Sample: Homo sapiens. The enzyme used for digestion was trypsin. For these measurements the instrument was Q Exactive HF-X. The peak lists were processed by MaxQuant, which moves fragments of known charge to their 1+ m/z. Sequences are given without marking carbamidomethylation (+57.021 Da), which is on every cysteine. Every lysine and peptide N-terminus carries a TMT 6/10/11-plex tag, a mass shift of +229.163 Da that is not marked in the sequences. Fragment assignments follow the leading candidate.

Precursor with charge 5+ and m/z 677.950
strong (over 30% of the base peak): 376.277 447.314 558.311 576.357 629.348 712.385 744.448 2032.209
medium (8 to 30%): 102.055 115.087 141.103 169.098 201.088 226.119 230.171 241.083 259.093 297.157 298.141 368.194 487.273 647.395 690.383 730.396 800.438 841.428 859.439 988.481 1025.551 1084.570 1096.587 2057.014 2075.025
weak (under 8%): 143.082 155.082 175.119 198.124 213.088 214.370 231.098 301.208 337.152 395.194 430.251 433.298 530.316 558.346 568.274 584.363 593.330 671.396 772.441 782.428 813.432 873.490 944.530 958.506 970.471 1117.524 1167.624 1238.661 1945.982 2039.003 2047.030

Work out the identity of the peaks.
y1 +K at 376.277; y2 +A at 447.314; y3 +E at 576.357; y4 +A at 647.395; y5 +P at 744.448; y6 +E at 873.490; y7 +A at 944.530; b1 +A at 301.208; b2 +E at 430.251; b3 +G at 487.273; b4 +A at 558.311; b5 +A at 629.348; b6 +T at 730.396; b7 +E at 859.439; b8 +E at 988.481; b9 +E at 1117.524; b15 at 1945.982; b16 +E at 2075.025; y3-H2O at 558.346; b6-H2O at 712.385; b7-H2O at 841.428; b8-H2O at 970.471; b16-H2O at 2057.014; a4 at 530.316; a16 at 2047.030; internal AA-CO at 115.087; internal PA-CO at 141.103; internal AA at 143.082; internal PA at 169.098; internal PQ-CO at 198.124; internal AE at 201.088; internal TE-H2O at 213.088; internal PQ at 226.119; internal TE at 231.098; internal EE-H2O at 241.083; internal EE at 259.093; internal PQA at 297.157; internal AEP at 298.141; internal PQAA at 368.194; internal PQAAAE at 568.274; internal PKE at 584.363; internal PKES at 671.396; internal PKESE at 800.438; immonium E at 102.055; whole tag at 230.171

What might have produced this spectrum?
AEGAATEEEGTPKESEPQAAAEPAEAK
Conf.: 0.99